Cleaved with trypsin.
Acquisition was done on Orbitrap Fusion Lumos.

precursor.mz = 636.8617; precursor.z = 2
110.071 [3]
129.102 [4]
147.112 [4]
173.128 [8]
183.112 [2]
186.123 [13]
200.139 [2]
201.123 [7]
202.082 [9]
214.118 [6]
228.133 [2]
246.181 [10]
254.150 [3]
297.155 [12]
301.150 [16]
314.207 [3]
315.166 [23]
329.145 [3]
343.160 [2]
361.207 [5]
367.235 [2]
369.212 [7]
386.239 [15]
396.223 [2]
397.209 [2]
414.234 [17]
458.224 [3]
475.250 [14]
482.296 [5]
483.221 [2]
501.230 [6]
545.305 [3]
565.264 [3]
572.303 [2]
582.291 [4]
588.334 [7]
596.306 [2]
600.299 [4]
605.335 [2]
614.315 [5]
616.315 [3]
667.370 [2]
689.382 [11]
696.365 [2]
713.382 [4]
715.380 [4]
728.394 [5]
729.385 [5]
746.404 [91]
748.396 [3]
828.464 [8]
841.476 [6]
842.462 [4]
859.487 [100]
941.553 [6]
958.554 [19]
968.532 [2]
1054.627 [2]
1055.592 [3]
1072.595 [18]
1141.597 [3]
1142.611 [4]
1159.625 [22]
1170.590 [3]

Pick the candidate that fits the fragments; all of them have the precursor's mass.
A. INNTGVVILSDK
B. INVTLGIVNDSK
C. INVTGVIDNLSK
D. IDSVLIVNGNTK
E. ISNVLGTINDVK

Result: E, ISNVLGTINDVK. b and y ions with a match: 3 for A, 3 for B, 4 for C, 2 for D and 14 for E.

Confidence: near certain
Peak assignments:
mz,ion
129.102,y1-H2O
147.112,y1
173.128,a2
183.112,b2-H2O
186.123,int(NV-CO)
200.139,int(IN-CO)
201.123,b2
202.082,int(SN)
214.118,int(NV)
228.133,int(IN)
246.181,y2
297.155,b3-H2O
301.150,int(SNV)
315.166,b3
329.145,int(NDV)
343.160,int(IND)
361.207,y3
386.239,a4
396.223,b4-H2O
397.209,b4-NH3
414.234,b4
458.224,y4-NH3
475.250,y4
588.334,y5
667.370,b7-H2O
689.382,y6
728.394,y7-H2O
746.404,y7
841.476,y8-H2O
842.462,y8-NH3
859.487,y8
958.554,y9
1072.595,y10
1142.611,y11-NH3
1159.625,y11